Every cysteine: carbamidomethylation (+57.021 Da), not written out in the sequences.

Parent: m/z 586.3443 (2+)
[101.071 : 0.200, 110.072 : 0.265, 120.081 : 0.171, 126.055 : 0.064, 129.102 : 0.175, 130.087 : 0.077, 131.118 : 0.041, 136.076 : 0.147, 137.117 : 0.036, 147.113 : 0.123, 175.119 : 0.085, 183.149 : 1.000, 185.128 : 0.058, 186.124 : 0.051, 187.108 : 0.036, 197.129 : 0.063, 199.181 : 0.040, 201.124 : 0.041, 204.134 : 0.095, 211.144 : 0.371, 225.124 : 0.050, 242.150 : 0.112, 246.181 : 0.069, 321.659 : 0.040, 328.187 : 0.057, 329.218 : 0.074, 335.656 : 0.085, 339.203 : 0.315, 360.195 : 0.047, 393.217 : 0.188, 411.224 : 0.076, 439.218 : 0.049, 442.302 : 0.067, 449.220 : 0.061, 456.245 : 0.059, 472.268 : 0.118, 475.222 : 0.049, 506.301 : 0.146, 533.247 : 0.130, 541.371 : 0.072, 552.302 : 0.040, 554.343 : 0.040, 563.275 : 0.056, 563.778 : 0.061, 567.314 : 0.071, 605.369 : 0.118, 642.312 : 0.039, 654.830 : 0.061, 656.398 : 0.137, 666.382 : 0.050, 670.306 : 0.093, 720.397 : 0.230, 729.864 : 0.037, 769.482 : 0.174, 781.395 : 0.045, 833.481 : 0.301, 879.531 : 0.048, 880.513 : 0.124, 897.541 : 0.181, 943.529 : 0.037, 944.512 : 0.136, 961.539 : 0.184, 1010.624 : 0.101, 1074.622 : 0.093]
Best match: PLQLDVIM[Oxidation]VK - very strong, 99%
PTMs: oxidation on M8 | Molecular formula: C53H94N12O15S | Precursor mass error: +5.0 ppm | Intensity explained: 69% | Source protein: UPF0489 protein C5orf22 (C5orf22, Q49AR2) | Taxon: Homo sapiens | Precursor neutral mass: 1170.674 Da
Ion assignments:
m/z 147.113: y1
m/z 246.181: y2
m/z 393.217: y3
m/z 506.301: y4
m/z 605.369: y5
m/z 720.397: y6
m/z 833.481: y7
m/z 961.539: y8
m/z 1074.622: y9
m/z 211.144: b2
m/z 339.203: b3
m/z 567.314: b5
m/z 666.382: b6
m/z 129.102: y1-18
m/z 130.087: y1-17
m/z 329.218: y3-64
m/z 442.302: y4-64
m/z 541.371: y5-64
m/z 656.398: y6-64
m/z 769.482: y7-64
m/z 897.541: y8-64
m/z 943.529: y8-18
m/z 944.512: y8-17
m/z 472.268: y8-18(2+)
m/z 1010.624: y9-64
m/z 183.149: a2
m/z 554.343: precursor-64(2+)
m/z 242.150: int(LQ)
m/z 328.187: int(LDV)
m/z 360.195: int(VIM[Oxidation])
m/z 456.245: int(QLDV)
m/z 475.222: int(DVIM[Oxidation])
m/z 101.071: Imm-Q

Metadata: Derived from Homo sapiens. Conditions of this sample: strain: HEK293; material: cells; method: SILAC labelling; fraction: 02. Proteolysis was carried out with trypsin. Acquired with HCD fragmentation.